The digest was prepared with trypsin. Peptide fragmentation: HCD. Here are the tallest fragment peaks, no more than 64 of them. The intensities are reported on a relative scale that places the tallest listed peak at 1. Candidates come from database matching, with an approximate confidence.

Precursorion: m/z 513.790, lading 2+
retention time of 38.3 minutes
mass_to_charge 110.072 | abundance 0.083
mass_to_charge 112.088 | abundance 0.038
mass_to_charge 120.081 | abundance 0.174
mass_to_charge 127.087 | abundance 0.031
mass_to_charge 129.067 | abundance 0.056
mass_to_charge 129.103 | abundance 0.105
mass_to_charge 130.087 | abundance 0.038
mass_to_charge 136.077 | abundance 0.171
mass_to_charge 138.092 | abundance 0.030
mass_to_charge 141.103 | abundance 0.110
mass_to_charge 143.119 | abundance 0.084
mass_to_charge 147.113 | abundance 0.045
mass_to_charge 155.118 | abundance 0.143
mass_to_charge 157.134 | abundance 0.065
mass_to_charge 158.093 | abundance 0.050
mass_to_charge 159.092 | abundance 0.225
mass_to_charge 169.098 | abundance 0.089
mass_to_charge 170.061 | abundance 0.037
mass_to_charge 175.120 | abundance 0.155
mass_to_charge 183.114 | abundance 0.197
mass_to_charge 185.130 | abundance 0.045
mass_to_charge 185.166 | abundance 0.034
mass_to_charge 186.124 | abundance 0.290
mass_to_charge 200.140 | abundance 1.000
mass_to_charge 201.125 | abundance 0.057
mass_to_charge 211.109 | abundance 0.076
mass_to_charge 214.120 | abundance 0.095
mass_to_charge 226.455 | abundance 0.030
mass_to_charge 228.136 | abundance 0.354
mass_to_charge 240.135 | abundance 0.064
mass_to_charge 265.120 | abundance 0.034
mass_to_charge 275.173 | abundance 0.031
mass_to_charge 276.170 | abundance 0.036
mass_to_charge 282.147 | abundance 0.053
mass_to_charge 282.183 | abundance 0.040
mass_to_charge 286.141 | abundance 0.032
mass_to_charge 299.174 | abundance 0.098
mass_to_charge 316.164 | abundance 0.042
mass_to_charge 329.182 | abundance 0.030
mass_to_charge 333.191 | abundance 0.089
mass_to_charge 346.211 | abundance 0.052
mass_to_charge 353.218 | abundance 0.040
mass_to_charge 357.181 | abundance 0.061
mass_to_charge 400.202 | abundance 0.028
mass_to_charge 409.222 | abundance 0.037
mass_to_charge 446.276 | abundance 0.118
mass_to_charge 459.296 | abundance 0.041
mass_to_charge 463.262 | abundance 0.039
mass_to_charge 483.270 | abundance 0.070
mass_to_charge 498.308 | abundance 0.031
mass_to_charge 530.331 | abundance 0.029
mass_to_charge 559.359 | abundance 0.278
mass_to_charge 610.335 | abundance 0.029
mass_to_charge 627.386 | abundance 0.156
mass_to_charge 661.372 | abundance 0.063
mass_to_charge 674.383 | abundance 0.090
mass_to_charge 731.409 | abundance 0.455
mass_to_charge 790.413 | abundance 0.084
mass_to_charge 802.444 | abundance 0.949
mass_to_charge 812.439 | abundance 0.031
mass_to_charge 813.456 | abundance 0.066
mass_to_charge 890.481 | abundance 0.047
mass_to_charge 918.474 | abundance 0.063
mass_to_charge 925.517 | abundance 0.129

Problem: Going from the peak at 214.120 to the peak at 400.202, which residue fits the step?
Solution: Spacing 186.082 -> tryptophan (W), residue mass 186.079.

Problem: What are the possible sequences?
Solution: {"NVWPAIAAGK": "near certain, 99%"}

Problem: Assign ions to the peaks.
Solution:
ion	m/z
y1-H2O	129.103
y1-NH3	130.087
y1	147.113
imm(W)	159.092
a2	186.124
b2	214.120
y3	275.173
y4-NH3	329.182
y4	346.211
b3	400.202
y5	459.296
y6	530.331
y7	627.386
y8	813.456

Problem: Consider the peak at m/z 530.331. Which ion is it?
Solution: You are looking at y6 at m/z 530.331, which corresponds to the last 6 residues (AIAAGK), charge 1+.

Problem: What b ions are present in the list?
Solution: b2 and b3.

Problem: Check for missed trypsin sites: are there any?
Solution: None.